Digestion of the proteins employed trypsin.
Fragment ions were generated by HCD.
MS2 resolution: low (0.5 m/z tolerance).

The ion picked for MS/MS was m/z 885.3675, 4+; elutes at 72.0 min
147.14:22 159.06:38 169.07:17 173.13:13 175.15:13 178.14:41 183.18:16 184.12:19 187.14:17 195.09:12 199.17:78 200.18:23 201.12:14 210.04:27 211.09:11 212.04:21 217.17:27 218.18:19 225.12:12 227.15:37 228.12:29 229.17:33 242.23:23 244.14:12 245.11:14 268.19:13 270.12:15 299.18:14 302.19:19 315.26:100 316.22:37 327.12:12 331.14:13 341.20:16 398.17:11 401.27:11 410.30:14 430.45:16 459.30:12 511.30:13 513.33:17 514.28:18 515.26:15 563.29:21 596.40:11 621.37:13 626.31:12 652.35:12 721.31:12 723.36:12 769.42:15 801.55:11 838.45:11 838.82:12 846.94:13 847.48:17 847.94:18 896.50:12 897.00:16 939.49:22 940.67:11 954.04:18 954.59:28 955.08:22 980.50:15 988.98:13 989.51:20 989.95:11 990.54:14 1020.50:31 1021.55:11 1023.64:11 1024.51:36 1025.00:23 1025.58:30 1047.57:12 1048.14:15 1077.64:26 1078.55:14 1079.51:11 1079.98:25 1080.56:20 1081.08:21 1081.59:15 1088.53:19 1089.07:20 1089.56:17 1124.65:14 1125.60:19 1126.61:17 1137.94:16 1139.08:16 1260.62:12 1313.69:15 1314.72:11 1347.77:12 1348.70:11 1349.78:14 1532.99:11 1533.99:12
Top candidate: LQSGAWGC[+57.0215]C[+57.0215]PFVQAVC[+57.0215]C[+57.0215]EDH[+57.0215]VHC[+57.0215]C[+57.0215]PSGFR (20%); alternatively LQSGAWGC[+57.0215]C[+57.0215]PFVQAVC[+57.0215]C[+57.0215]EDHVH[+57.0215]C[+57.0215]C[+57.0215]PSGFR (20%); alternatively another sequence or form (60%)
The doubt is over which residue is modified.
Peak identities (first sequence):
- 159.06: imm W
- 175.15: y1
- 229.17: b5^2
- 242.23: b2
- 563.29: y5
- 626.31: b6-17
- 723.36: y6
- 988.98: y15^2
- 1020.50: y8 or b9
- 1024.51: y16^2
- 1088.53: y17^2
- 1137.94: y18^2
- 1313.69: y10
- 1314.72: y10 iso1